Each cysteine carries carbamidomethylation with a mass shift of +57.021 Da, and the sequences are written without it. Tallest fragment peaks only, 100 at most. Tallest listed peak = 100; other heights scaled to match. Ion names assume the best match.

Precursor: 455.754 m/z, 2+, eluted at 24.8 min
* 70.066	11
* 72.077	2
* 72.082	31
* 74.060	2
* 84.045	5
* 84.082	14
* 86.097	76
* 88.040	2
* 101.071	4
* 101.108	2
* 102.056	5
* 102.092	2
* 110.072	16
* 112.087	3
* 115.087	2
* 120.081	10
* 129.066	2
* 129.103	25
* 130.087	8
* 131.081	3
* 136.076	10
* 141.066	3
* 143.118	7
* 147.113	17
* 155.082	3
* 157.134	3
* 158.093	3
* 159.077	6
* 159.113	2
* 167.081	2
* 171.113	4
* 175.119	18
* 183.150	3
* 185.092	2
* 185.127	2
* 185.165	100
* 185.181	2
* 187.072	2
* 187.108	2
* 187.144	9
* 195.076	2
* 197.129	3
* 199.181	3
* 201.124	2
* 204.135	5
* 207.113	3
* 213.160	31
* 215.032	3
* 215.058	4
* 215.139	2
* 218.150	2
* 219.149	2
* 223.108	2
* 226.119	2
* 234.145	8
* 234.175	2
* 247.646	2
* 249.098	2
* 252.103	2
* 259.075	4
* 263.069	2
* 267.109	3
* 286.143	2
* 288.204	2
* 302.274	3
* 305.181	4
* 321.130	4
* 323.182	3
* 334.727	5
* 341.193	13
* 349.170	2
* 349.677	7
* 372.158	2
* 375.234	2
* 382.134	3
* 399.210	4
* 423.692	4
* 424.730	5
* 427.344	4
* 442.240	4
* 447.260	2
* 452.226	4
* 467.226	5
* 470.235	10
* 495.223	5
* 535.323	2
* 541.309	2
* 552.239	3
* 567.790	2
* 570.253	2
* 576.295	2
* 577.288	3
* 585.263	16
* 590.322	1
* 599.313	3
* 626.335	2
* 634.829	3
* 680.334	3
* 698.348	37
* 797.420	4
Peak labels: y1 at 147.11, y2 at 204.14, y3 at 341.19, y4 at 470.24, y5 at 585.26, y6 at 698.35, y6++ at 349.68, y7 at 797.42, y7++ at 399.21, b2 at 213.16, y1-H2O at 129.10, y1-NH3 at 130.09, y2-NH3 at 187.11, y3-H2O at 323.18, y4-H2O at 452.23, y6-H2O at 680.33, a2 at 185.17, EH-H2O internal at 249.10, EH internal at 267.11, DEH internal at 382.13, IDEH internal at 495.22, immonium V at 72.08, immonium E-H2O at 84.05, immonium K-NH3 at 84.08, immonium L/I at 86.10, immonium D at 88.04, immonium K at 101.11, immonium E at 102.06, immonium H at 110.07
Matches:
* LVIDEHGK	99%
PTMs: none
Calculated monoisotopic mass: 909.4920 Da
Matched intensity: 65%
Cleavages seen: 7 of 7
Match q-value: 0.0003
Source protein: Uncharacterized protein (Esi_0000_0084, D8LAY0)
Taxon: Ectocarpus siliculosus
Residues whose order the peaks leave open: none

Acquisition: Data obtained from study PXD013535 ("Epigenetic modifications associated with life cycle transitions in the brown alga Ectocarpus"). Organism of origin: Ectocarpus siliculosus. Histones acid-extracted from isolated nuclei, TCA-precipitated, separated on 14% SDS-PAGE; bands excised and digested with trypsin/LysC (or chymotrypsin, ArgC, elastase); nanoLC-MS/MS on Q Exactive HF-X or TripleTOF 6600, Mascot search. Experimental condition: strain: Ec32; material: histones from isolated nuclei; extract: acid-extracted histones, SDS-PAGE gel band, protease digest. The protein sample was treated with trypsin for digestion. For these measurements the instrument was Q Exactive HF-X and fragmentation was done by HCD.